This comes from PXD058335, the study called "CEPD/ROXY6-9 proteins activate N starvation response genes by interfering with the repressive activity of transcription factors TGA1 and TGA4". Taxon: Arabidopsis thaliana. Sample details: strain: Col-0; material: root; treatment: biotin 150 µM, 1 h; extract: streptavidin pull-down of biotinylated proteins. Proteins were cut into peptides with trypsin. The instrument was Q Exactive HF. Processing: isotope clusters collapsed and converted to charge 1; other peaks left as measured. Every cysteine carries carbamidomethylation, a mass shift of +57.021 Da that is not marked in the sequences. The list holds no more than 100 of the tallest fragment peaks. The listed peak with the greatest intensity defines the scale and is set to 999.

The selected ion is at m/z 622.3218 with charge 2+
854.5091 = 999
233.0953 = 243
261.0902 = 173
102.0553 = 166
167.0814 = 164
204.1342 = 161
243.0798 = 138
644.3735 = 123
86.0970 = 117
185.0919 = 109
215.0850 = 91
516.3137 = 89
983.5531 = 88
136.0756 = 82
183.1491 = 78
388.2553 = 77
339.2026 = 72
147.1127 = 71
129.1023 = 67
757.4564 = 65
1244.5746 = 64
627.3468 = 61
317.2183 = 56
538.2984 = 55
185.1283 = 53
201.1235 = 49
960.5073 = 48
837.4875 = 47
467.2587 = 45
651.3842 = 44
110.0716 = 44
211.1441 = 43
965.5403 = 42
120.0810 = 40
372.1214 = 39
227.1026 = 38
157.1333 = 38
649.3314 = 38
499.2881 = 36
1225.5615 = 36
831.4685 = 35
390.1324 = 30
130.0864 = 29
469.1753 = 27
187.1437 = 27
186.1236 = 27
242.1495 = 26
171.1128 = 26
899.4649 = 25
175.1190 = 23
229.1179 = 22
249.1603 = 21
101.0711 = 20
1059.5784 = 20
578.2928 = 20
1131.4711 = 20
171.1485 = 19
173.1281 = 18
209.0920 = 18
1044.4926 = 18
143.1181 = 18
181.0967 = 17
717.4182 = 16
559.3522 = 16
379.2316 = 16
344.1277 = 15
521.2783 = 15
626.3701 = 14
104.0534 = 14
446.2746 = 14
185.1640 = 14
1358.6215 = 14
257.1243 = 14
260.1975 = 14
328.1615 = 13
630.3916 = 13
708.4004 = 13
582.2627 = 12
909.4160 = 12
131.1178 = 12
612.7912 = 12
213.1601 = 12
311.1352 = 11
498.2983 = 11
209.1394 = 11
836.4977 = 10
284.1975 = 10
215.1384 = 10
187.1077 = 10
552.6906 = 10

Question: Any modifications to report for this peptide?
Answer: None to report.

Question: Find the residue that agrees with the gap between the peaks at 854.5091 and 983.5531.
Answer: The gap is 129.0440, which matches glutamate (E), residue mass 129.0426.

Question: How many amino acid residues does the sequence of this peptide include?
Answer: The peptide is 11 residues long.

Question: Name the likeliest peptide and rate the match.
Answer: EMEPLQQALGK
Posterior probability: 0.99
Other contenders: none

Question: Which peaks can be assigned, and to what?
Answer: imm(L/I) 86.0970 | imm(Q) 101.0711 | a1+ 102.0553 | imm(M) 104.0534 | y1-H2O+ 129.1023 | y1-NH3+ 130.0864 | internal LG-CO 143.1181 | y1+ 147.1127 | internal AL-CO 157.1333 | internal LG 171.1128 | internal PL-CO 183.1491 | internal AL 185.1283 | y2-H2O+ 186.1236 | y2-NH3+ 187.1077 | y2+ 204.1342 | internal EP-H2O 209.0920 | internal PL 211.1441 | internal EP 227.1026 | a2+ 233.0953 | internal LQ 242.1495 | b2-H2O+ 243.0798 | internal QQ 257.1243 | b2+ 261.0902 | y3+ 317.2183 | internal QQA 328.1615 | internal PLQ 339.2026 | b3-H2O+ 372.1214 | y7++ 379.2316 | y4+ 388.2553 | b3+ 390.1324 | internal PLQQ 467.2587 | b4-H2O+ 469.1753 | y5-NH3+ 499.2881 | y5+ 516.3137 | internal PLQQA 538.2984 | b5-H2O+ 582.2627 | y6-NH3+ 627.3468 | y6+ 644.3735 | internal PLQQAL 651.3842 | y7+ 757.4564 | y8-NH3+ 837.4875 | y8+ 854.5091 | b8-H2O+ 909.4160 | y9-H2O+ 965.5403 | y9+ 983.5531

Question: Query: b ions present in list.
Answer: b2 and b3.

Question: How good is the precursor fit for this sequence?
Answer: With a calculated m/z of 622.3212, the error comes to +1.0 ppm.

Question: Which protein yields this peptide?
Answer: Proton pump-interactor 1 (PPI1, O23144), residues 151 to 161; it is shared, with other genes numbering 4.